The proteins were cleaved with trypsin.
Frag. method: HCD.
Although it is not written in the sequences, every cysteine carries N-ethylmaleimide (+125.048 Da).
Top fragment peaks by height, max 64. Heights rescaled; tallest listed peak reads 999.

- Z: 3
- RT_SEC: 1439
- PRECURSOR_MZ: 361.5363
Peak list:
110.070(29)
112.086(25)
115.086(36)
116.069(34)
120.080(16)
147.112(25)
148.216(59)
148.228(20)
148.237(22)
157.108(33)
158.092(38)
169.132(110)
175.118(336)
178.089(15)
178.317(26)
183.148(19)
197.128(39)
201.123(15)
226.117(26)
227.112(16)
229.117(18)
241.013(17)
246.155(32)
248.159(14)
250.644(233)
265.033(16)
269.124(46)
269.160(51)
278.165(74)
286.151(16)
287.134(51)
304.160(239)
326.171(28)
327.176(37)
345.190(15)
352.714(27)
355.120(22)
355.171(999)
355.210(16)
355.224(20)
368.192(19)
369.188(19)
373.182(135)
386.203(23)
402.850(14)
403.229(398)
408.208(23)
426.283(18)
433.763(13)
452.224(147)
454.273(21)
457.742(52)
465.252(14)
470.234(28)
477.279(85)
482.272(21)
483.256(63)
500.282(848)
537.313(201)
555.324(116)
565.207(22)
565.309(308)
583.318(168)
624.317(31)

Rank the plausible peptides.
ESRPLPVER
How sure: 99%

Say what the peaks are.
355.171: b3-H2O | 500.282: y4 | 403.229: y3 | 175.118: y1 | 565.309: b5-H2O | 304.160: y2 | 250.644: y4(2+) | 583.318: b5 | 452.224: b4-H2O | 373.182: b3 | 555.324: a5 | 169.132: int PV-CO | 477.279: y8(2+) | 483.256: y4-NH3 | 287.134: y2-NH3 | 197.128: int PV | 158.092: y1-NH3 | 157.108: y1-H2O | 470.234: b4 | 326.171: int PVE | 112.086: imm(R-NH3) | 386.203: y3-NH3 | 482.272: y4-H2O | 454.273: int SRPL | 229.117: int VE | 286.151: y2-H2O | 178.089: b3-H2O(2+) | 201.123: int VE-CO | 345.190: a3 | 433.763: y7(2+)